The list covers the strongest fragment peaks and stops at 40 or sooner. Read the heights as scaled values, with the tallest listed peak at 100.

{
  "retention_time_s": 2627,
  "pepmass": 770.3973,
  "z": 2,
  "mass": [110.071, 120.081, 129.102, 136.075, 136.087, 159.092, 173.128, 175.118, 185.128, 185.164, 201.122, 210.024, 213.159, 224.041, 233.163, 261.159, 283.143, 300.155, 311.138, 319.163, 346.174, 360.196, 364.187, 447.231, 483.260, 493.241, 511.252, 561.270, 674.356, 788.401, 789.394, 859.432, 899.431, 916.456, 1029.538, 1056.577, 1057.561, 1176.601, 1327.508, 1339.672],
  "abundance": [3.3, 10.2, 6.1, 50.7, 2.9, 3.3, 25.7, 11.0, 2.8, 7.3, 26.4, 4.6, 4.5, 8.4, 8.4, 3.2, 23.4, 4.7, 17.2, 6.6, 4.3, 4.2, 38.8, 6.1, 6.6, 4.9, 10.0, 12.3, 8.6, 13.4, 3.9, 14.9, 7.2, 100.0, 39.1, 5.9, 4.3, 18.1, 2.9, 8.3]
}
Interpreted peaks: 916.456: y9, 136.075: immonium Y, 1029.538: y10, 364.187: b3, 201.122: b2, 173.128: a2, 283.143: internal-YF-28, 1176.601: y11, 311.138: internal-YF, 859.432: y8, 788.401: y7, 561.270: y5, 175.118: y1, 120.081: immonium F, 511.252: b4, 674.356: y6, 233.163: internal-FI-28, 1339.672: y12, 899.431: y9-17, 483.260: a4, 447.231: y4, 493.241: b4-18, 346.174: b3-18, 360.196: y3, 261.159: internal-FI
Ranking:
* SIYFIGANLNSGQR - 0.99
Mods: none
Molecular formula: C68H106N20O21
Calculated monoisotopic mass: 1538.7841 Da
Precursor error: -2.7 ppm
Bond coverage: 11 of 13
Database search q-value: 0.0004
Order taken from the database: S1-I2, G12-Q13

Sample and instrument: Cleaved with trypsin. Instrument of acquisition: Q Exactive HF.